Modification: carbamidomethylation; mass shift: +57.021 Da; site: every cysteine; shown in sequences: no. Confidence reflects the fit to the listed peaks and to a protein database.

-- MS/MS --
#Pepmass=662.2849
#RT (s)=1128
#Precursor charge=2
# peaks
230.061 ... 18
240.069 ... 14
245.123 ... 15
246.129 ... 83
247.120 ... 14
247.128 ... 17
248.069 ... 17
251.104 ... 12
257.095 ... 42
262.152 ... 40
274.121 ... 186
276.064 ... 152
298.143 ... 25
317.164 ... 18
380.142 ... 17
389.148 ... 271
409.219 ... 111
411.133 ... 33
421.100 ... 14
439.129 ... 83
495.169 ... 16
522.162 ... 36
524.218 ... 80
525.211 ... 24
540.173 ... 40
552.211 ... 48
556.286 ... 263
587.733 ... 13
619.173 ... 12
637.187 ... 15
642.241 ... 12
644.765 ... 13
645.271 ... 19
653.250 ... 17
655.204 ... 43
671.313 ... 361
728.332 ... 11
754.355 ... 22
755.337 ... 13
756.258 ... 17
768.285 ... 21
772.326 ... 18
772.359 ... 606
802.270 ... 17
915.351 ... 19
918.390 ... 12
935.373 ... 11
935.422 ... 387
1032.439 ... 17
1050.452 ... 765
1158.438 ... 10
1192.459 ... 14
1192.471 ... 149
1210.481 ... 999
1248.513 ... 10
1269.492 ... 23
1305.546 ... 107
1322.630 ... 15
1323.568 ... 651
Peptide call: ICDYTDFFSR (0.99)
Modifications: only the fixed ones | Molecular formula: C59H82N14O19S | Mass error: -3.7 ppm | Intensity explained: 89% | Taxon: Akkermansia muciniphila
Assignments: 262.152 y2, 409.219 y3, 556.286 y4, 671.313 y5, 772.359 y6, 935.422 y7, 1050.452 y8, 1210.481 y9, 274.121 b2, 389.148 b3, 552.211 b4, 768.285 b6, 915.351 b7, 245.123 y2-17, 754.355 y6-18, 755.337 y6-17, 918.390 y7-17, 1032.439 y8-18, 1192.471 y9-18, 246.129 a2, 524.218 a4, 1323.568 parent, 248.069 internal CD-28, 276.064 internal CD, 380.142 internal DYT, 439.129 internal CDY, 495.169 internal DYTD, 540.173 internal CDYT

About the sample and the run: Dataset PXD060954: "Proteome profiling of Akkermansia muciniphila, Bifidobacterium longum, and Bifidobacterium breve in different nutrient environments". The sample originates from Akkermansia muciniphila ATCC BAA-835. The sample: strain: ATCC BAA-835; treatment: monoculture; medium: BHI base medium; material: cell pellet; time: 24 h. Digestion: trypsin. The spectra were recorded on timsTOF Pro.